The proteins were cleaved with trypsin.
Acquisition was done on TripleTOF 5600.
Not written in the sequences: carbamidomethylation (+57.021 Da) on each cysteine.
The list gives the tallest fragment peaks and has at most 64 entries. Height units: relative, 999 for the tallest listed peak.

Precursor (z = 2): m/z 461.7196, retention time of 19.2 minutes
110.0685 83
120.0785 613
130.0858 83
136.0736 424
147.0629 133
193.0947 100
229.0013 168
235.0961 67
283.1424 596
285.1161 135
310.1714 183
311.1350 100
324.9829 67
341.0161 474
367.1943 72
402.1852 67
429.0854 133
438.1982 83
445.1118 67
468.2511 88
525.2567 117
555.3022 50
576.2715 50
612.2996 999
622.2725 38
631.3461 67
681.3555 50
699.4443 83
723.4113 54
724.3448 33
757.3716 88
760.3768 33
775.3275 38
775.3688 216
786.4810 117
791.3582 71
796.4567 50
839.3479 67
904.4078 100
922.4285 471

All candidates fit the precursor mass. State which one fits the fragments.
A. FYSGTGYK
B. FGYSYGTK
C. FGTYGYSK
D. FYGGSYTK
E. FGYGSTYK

FYSGTGYK, option A. Matched b and y ion counts: 7 for A, 2 for B, 1 for C, 3 for D and 2 for E.

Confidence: confident, 99%
Ion assignments: y6 612.2996; imm. F 120.0785; a2 283.1424; precursor 922.4285; imm. Y 136.0736; y7 775.3688; y2 310.1714; y5 525.2567; b2 311.1350; y4 468.2511; y1-NH3 130.0858; y3 367.1943